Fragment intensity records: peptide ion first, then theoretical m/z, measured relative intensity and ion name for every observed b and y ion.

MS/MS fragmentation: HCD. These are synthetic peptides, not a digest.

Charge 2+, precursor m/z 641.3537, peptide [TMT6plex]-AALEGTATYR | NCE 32
175.119; 100.0 y1+
301.207; 71.0 b1+
338.182; 7.0 y2+
372.244; 58.0 b2+
439.230; 6.0 y3+
485.328; 46.0 b3+
510.267; 7.0 y4+
611.315; 6.0 y5+
614.371; 76.0 b4+
668.336; 80.0 y6+
671.393; 22.0 b5+
772.440; 38.0 b6+
797.379; 34.0 y7+
843.477; 58.0 b7+
910.463; 50.0 y8+
944.525; 67.0 b8+
981.500; 86.0 y9+
1107.588; 22.0 b9+

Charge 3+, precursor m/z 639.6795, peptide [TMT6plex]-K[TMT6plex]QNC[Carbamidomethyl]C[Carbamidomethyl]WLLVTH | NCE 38
156.077; 100.0 y1+
257.124; 32.0 y2+
294.218; 2.0 b1++
356.193; 3.0 y3+
358.247; 3.0 b2++
415.268; 6.0 b3++
469.277; 1.0 y4+
495.284; 12.0 b4++
575.299; 75.0 b5++
587.428; 3.0 b1+
668.339; 78.0 b6++
715.487; 2.0 b2+
724.881; 52.0 b7++
781.423; 12.0 b8++
829.530; 1.0 b3+
830.957; 1.0 b9++
1149.591; 3.0 b5+
1335.670; 1.0 b6+

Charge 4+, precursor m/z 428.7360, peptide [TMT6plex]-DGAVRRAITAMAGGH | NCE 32
156.077; 89.2 y1+
213.098; 12.2 y2+
236.602; 2.7 y5++
270.120; 10.8 y3+
295.514; 5.4 b6+++
319.193; 4.1 b7+++
341.157; 21.6 y4+
345.197; 17.6 b1+
390.570; 4.1 b9+++
402.219; 2.7 b2+
414.249; 10.8 b10+++
442.767; 1.4 b6++
456.582; 17.6 y14+++
457.929; 21.6 b11+++
472.197; 10.8 y5+
473.256; 4.1 b3+
478.285; 2.7 b7++
481.608; 20.3 b12+++
500.615; 58.1 b13+++
519.622; 100.0 b14+++
543.234; 4.1 y6+
585.351; 2.7 b9++
620.870; 6.8 b10++
686.390; 5.4 b11++
721.909; 1.4 b12++

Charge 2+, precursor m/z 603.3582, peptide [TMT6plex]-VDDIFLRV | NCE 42
118.086; 2.0 y1+
274.187; 6.0 y2+
329.239; 10.0 b1+
387.271; 3.0 y3+
444.266; 21.0 b2+
534.340; 3.0 y4+
544.819; 4.0 b7++
559.292; 100.0 b3+
647.424; 31.0 y5+
672.377; 45.0 b4+
762.451; 12.0 y6+
819.445; 28.0 b5+
877.478; 7.0 y7+
932.529; 7.0 b6+

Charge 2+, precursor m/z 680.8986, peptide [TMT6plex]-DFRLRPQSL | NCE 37
132.102; 1.5 y1+
219.134; 3.0 y2+
345.197; 16.4 b1+
444.245; 9.0 y4+
459.280; 9.0 b5++
508.804; 100.0 y8++
571.835; 3.0 b7++
600.346; 4.5 y5+
615.351; 10.4 b8++
713.430; 6.0 y6+
761.451; 1.5 b4+
1016.600; 7.5 y8+

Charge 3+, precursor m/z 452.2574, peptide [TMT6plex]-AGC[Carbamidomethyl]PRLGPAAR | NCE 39
175.119; 64.0 y1+
207.627; 10.0 y4++
236.137; 2.0 y5++
246.156; 4.0 y2+
301.207; 8.0 b1+
317.193; 7.0 y3+
358.229; 14.0 b2+
386.210; 21.0 b5++
414.246; 22.0 y4+
419.256; 9.0 y8++
442.752; 2.0 b6++
471.267; 100.0 y5+
499.272; 2.0 y9++
518.259; 56.0 b3+
519.789; 4.0 b8++
527.782; 13.0 y10++
555.308; 49.0 b9++
584.352; 40.0 y6+
590.827; 25.0 b10++
997.536; 2.0 y9+

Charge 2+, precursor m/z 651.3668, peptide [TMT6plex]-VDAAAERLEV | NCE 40
118.086; 5.0 y1+
247.129; 4.0 y2+
329.239; 43.0 b1+
360.213; 2.0 y3+
444.266; 100.0 b2+
471.764; 55.0 b7++
515.303; 36.0 b3+
516.314; 36.0 y4+
528.306; 6.0 b8++
586.340; 77.0 b4+
592.827; 16.0 b9++
645.357; 5.0 y5+
657.377; 62.0 b5+
716.394; 6.0 y6+
786.419; 26.0 b6+
787.431; 16.0 y7+
858.468; 66.0 y8+
973.495; 27.0 y9+